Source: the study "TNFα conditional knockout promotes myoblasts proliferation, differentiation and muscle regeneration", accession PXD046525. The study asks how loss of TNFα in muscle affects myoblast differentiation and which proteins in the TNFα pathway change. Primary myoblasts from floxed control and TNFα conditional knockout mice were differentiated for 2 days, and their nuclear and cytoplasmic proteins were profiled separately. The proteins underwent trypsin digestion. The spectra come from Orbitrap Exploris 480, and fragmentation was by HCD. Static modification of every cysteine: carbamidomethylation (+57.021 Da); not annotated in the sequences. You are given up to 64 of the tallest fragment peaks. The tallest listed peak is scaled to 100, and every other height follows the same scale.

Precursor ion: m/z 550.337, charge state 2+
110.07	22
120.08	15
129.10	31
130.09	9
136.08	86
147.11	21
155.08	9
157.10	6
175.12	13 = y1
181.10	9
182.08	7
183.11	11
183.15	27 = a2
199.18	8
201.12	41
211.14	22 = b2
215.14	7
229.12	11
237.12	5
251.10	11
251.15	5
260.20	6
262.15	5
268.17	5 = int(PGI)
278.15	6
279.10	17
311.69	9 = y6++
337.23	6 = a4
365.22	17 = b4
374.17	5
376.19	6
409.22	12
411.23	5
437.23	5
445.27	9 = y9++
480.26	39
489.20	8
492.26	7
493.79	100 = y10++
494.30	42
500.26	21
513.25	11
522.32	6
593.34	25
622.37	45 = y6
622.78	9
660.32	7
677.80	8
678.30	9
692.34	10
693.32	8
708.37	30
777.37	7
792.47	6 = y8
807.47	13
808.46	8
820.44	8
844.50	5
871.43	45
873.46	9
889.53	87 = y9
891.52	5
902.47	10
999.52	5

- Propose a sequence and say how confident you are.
  1) IPPGIPPGVPR (prob. 0.99)

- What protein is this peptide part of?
  Dynamin-2 (Dnm2, Q3TCR7), residues 838 to 848.